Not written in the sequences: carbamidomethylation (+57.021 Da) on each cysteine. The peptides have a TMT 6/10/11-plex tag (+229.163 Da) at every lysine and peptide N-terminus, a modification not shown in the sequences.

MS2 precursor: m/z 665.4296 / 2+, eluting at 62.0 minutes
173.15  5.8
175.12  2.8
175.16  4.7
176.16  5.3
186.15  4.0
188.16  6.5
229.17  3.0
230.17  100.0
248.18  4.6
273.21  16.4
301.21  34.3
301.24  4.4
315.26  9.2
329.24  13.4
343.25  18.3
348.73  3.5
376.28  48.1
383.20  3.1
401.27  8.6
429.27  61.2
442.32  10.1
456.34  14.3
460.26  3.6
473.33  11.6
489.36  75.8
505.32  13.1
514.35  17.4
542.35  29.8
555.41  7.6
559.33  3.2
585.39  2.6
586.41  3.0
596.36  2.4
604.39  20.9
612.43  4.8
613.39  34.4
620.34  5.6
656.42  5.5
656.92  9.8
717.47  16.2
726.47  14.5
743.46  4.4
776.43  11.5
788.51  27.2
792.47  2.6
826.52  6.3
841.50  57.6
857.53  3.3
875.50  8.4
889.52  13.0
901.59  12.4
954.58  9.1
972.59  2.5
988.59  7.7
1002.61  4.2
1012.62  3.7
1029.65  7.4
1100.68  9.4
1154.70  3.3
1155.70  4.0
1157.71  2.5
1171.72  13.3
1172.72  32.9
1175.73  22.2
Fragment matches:
230.17  whole tag
489.36  y2
429.27  b2
841.50  b6
376.28  y1
613.39  b4
301.21  b1
542.35  b3
788.51  y5
604.39  y3
514.35  a3
273.21  a1
717.47  y4
726.47  b5
901.59  y6
656.92  parent-NH3++
954.58  b7
401.27  a2
1029.65  y7
656.42  parent-H2O++
1012.62  y7-NH3
585.39  a4
596.36  b4-NH3
Candidates: {"AQIAIDIK": 0.50, "AQIALDIK": 0.50}
Neutral mass: 1328.845 Da

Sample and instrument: Species in the dataset: Homo sapiens and Mus musculus. The study identifies ubiquitination substrates of the E3 ligase TRIM2 with ubiquitin-specific proximity labelling and TMT proteomics in transfected HEK293-T cells, maps TMEM106B ubiquitination sites and interactors, and profiles the full proteome of wild type versus TRIM2/TRIM3 double knockout mouse stem cell-derived neurons. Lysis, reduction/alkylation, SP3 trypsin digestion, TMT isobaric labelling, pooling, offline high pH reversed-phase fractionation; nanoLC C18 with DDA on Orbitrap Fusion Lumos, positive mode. Proteolysis: trypsin. Ion dissociation was performed by HCD.